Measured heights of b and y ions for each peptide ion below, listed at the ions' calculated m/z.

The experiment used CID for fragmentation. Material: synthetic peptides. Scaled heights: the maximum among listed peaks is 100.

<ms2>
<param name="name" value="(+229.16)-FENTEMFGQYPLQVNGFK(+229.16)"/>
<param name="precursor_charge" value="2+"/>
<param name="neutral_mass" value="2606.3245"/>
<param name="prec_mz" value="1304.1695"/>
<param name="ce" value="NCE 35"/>
<mz>376.276 377.239 506.281 523.344 580.366 620.324 694.409 721.372 793.477 813.946 850.414 879.466 921.536 981.455 1034.620 1116.054 1128.523 1131.672 1185.545 1294.736 1313.603 1422.794 1476.667 1479.816 1573.719 1626.884 1686.803 1757.925 1814.862 1886.967 1913.931 1988.015</mz>
<intensity>5 3 8 5 15 7 30 8 18 1 38 3 11 36 4 8 38 100 23 7 27 3 63 31 2 13 10 12 13 3 9 3</intensity>
<assignment>"y1" "b1" "b2" "y2" "y3" "b3" "y4" "b4" "y5" "y12(2+)" "b5" "y13(2+)" "y6" "b6" "y7" "y17(2+)" "b7" "y8" "b8" "y9" "b9" "y10" "b10" "y11" "b11" "y12" "b12" "y13" "b13" "y14" "b14" "y15"</assignment>
</ms2>

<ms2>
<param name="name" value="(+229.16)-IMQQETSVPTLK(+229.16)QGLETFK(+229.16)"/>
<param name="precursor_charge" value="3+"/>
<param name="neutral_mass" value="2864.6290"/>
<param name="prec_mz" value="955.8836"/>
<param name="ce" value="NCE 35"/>
<mz>343.254 376.276 377.221 474.295 523.344 602.353 624.392 704.932 730.412 753.434 761.474 811.998 859.455 860.524 866.518 908.026 910.058 923.540 960.502 972.055 1000.566 1004.098 1047.534 1051.599 1057.108 1068.620 1121.630 1132.649 1146.603 1172.153 1196.678 1243.655 1245.688 1262.198 1344.703 1408.856 1457.787 1521.940 1720.041</mz>
<intensity>8 10 2 9 5 11 13 12 11 11 5 3 21 100 5 23 13 38 5 15 9 11 15 10 7 12 18 10 22 4 7 1 4 27 4 6 2 1 12</intensity>
<assignment>"b1" "y1" "y4(2+)" "b2" "y2" "b3" "y3" "y8(2+)" "b4" "y4" "y9(2+)" "y10(2+)" "b5" "y11(2+)" "y5" "b12(2+)" "y12(2+)" "y6" "b6" "b13(2+)" "b14(2+)" "y14(2+)" "b7" "y7" "b15(2+)" "y15(2+)" "b16(2+)" "y16(2+)" "b8" "b17(2+)" "y17(2+)" "b9" "b18(2+)" "y18(2+)" "b10" "y8" "b11" "y9" "y11"</assignment>
</ms2>

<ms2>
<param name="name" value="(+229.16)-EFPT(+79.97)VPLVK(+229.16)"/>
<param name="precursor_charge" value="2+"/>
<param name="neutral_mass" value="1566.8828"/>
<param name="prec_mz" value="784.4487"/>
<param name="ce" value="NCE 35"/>
<mz>343.244 359.213 376.276 475.344 506.281 588.428 603.334 605.346 685.481 883.416 965.563 1062.616 1093.553 1192.622 1209.685</mz>
<intensity>3 21 29 11 60 4 5 1 100 13 17 16 3 11 3</intensity>
<assignment>"y4(2+)" "b1" "y1" "y2" "b2" "y3" "b3" "y8(2+)" "y4" "b5" "y6" "y7" "b7" "b8" "y8"</assignment>
</ms2>

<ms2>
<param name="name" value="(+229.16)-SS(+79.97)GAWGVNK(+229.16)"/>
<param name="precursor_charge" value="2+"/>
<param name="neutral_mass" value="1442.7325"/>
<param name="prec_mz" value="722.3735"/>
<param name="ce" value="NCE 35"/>
<mz>317.202 376.276 416.748 452.266 480.777 484.201 490.319 541.222 564.276 589.387 612.259 646.409 798.339 832.488 855.360 903.525 954.428 960.546 1068.471 1127.545</mz>
<intensity>9 32 1 1 1 20 30 3 4 13 35 59 27 50 8 11 16 100 13 3</intensity>
<assignment>"b1" "y1" "y5(2+)" "y6(2+)" "y7(2+)" "b2" "y2" "b3" "y8(2+)" "y3" "b4" "y4" "b5" "y5" "b6" "y6" "b7" "y7" "b8" "y8"</assignment>
</ms2>

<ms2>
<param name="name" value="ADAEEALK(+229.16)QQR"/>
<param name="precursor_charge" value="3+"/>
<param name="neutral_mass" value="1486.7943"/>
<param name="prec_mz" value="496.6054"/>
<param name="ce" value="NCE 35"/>
<mz>175.119 187.071 258.108 303.178 387.151 394.751 431.236 451.293 486.811 516.194 529.290 551.333 587.231 593.319 615.854 651.372 657.349 700.315 708.886</mz>
<intensity>4 8 6 13 12 50 31 50 46 8 41 100 10 8 52 93 11 9 12</intensity>
<assignment>"y1" "b2" "b3" "y2" "b4" "y4(2+)" "y3" "y5(2+)" "y6(2+)" "b5" "b8(2+)" "y7(2+)" "b6" "b9(2+)" "y8(2+)" "y9(2+)" "b10(2+)" "b7" "y10(2+)"</assignment>
</ms2>

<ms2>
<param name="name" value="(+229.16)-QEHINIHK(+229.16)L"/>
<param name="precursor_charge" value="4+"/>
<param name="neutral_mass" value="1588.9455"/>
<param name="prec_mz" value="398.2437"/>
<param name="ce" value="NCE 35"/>
<mz>312.669 313.713 368.568 370.255 426.232 427.276 482.774 483.819 487.271 489.360 551.304 552.348 624.330 626.419 737.414</mz>
<intensity>30 15 100 87 65 21 75 54 33 47 3 7 8 5 1</intensity>
<assignment>"b3(2+)" "y3(2+)" "y7(3+)" "y4(2+)" "b5(2+)" "y5(2+)" "b6(2+)" "y6(2+)" "b2" "y2" "b7(2+)" "y7(2+)" "b3" "y3" "b4"</assignment>
</ms2>

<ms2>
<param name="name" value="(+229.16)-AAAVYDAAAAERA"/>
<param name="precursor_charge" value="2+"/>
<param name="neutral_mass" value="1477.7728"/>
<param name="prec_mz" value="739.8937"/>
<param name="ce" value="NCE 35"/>
<mz>246.156 301.207 372.244 375.199 443.282 446.236 517.273 518.757 542.350 588.310 589.794 659.347 695.370 705.413 774.374 820.440 891.477 937.437 962.514 1033.552 1036.506 1104.589 1107.543 1178.580 1233.631</mz>
<intensity>4 13 17 1 27 14 8 1 32 10 3 100 33 11 8 88 10 25 12 11 17 6 17 18 6</intensity>
<assignment>"y2" "b1" "b2" "y3" "b3" "y4" "y5" "y10(2+)" "b4" "y6" "y12(2+)" "y7" "b12(2+)" "b5" "y8" "b6" "b7" "y9" "b8" "b9" "y10" "b10" "y11" "y12" "b11"</assignment>
</ms2>

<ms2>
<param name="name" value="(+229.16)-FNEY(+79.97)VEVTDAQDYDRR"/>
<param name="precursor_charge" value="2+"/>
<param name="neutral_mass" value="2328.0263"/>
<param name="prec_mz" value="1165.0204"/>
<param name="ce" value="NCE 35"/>
<mz>331.220 377.239 491.282 609.310 620.324 724.337 733.847 852.396 863.354 919.883 923.433 962.422 976.905 1038.460 1077.965 1091.465 1139.508 1190.533 1238.576 1291.581 1367.619 1406.608 1466.687 1477.645 1605.703 1709.717 1720.730 1838.759 1883.794 1952.802 1998.821</mz>
<intensity>5 3 8 17 19 4 1 2 15 5 68 24 5 23 10 26 14 19 9 3 6 100 4 3 5 6 33 2 2 1 29</intensity>
<assignment>"y2" "b1" "b2" "y4" "b3" "y5" "y12(2+)" "y6" "b4" "y14(2+)" "y7" "b5" "y15(2+)" "y8" "b15(2+)" "b6" "y9" "b7" "y10" "b8" "y11" "b9" "y12" "b10" "b11" "y13" "b12" "y14" "b13" "y15" "b14"</assignment>
</ms2>

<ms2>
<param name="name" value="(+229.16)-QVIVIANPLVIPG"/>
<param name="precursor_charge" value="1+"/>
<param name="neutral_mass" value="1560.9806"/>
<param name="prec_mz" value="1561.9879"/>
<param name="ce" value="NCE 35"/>
<mz>457.297 570.381 669.450 782.534 853.571 967.614 1064.667 1177.751 1276.819 1389.903</mz>
<intensity>1 4 8 11 13 37 2 11 45 100</intensity>
<assignment>"b2" "b3" "b4" "b5" "b6" "b7" "b8" "b9" "b10" "b11"</assignment>
</ms2>

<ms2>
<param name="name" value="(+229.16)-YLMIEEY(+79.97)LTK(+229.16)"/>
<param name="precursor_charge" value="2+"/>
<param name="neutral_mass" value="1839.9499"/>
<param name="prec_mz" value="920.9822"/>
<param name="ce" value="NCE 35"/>
<mz>376.276 393.234 477.323 506.318 546.265 590.407 602.807 637.358 724.869 750.442 833.437 879.485 962.480 1008.527 1091.522 1204.606 1251.557 1335.647 1364.641 1448.731 1465.689</mz>
<intensity>100 2 12 2 4 8 17 20 5 14 18 54 8 10 4 20 6 2 5 3 14</intensity>
<assignment>"y1" "b1" "y2" "b2" "y6(2+)" "y3" "y7(2+)" "b3" "y9(2+)" "b4" "y4" "b5" "y5" "b6" "y6" "y7" "b7" "y8" "b8" "y9" "b9"</assignment>
</ms2>

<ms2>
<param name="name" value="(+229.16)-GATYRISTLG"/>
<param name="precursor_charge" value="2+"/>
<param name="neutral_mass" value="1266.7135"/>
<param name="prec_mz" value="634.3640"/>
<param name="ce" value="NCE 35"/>
<mz>189.123 287.192 358.229 377.203 389.724 405.229 446.266 455.753 459.276 490.287 540.306 596.848 622.340 646.388 778.441 809.452 910.499 978.557 981.536 1079.605</mz>
<intensity>4 12 14 2 50 1 5 1 32 15 58 100 16 5 3 12 19 3 13 6</intensity>
<assignment>"y2" "b1" "b2" "y4" "b5(2+)" "y7(2+)" "b6(2+)" "y8(2+)" "b3" "y5" "b8(2+)" "b9(2+)" "b4" "y6" "b5" "y7" "y8" "b7" "y9" "b8"</assignment>
</ms2>

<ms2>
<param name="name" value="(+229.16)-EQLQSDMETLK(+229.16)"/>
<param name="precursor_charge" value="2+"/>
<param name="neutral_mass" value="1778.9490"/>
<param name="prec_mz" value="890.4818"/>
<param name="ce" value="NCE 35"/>
<mz>359.213 376.276 487.271 489.360 590.407 600.355 719.450 728.414 815.446 850.491 930.473 965.518 1052.550 1061.513 1180.608 1190.556 1291.604 1293.692 1404.688 1421.751</mz>
<intensity>21 35 37 16 37 29 14 39 12 99 100 16 39 12 20 27 12 21 22 11</intensity>
<assignment>"b1" "y1" "b2" "y2" "y3" "b3" "y4" "b4" "b5" "y5" "b6" "y6" "y7" "b7" "y8" "b8" "b9" "y9" "b10" "y10"</assignment>
</ms2>